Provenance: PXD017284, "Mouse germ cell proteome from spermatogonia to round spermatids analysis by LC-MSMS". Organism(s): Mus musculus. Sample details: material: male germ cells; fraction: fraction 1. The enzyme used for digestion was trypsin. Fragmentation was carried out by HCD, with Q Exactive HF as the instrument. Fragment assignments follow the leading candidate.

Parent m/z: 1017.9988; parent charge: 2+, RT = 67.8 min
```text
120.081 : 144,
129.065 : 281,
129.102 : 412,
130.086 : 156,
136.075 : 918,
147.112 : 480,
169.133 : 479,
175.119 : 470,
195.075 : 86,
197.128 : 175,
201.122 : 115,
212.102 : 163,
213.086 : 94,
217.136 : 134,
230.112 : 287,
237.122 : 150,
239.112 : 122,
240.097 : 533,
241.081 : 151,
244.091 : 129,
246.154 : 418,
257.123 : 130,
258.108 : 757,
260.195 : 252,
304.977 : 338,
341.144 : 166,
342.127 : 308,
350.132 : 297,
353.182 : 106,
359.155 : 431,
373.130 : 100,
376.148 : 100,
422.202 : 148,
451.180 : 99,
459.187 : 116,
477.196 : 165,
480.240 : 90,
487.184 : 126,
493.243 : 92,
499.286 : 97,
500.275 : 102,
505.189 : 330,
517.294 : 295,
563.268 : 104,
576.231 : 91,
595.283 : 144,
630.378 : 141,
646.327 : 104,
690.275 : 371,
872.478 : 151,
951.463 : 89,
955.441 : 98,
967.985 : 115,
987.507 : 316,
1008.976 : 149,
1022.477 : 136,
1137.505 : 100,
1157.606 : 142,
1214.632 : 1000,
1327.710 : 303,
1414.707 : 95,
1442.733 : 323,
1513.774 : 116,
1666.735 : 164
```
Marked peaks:
m/z 147.112: y1
m/z 260.195: y2
m/z 517.294: y4
m/z 630.378: y5
m/z 872.478: y7
m/z 987.507: y8
m/z 1157.606: y10
m/z 1214.632: y11
m/z 1327.710: y12
m/z 1442.733: y13
m/z 1513.774: y14
m/z 258.108: b2
m/z 359.155: b3
m/z 129.102: y1-H2O
m/z 130.086: y1-NH3
m/z 499.286: y4-H2O
m/z 500.275: y4-NH3
m/z 240.097: b2-H2O
m/z 241.081: b2-NH3
m/z 341.144: b3-H2O
m/z 342.127: b3-NH3
m/z 505.189: b4-NH3
m/z 576.231: b5-NH3
m/z 690.275: b6-H2O
m/z 230.112: a2
m/z 350.132: internal-YAD
m/z 451.180: internal-TYAD
m/z 136.075: imm. Y
Ranking: {"QETYADIGGLDNQIQEIK": "confident, 99%"}
PTMs: none
Elemental formula: C87H139N23O33
Calculated mass: 2033.9906 Da
Precursor mass error: -3.7 ppm
Intensity explained: 61%
Backbone bonds with an ion: 13 of 17
Taxon: Mus musculus
Precursor neutral mass: 2033.983 Da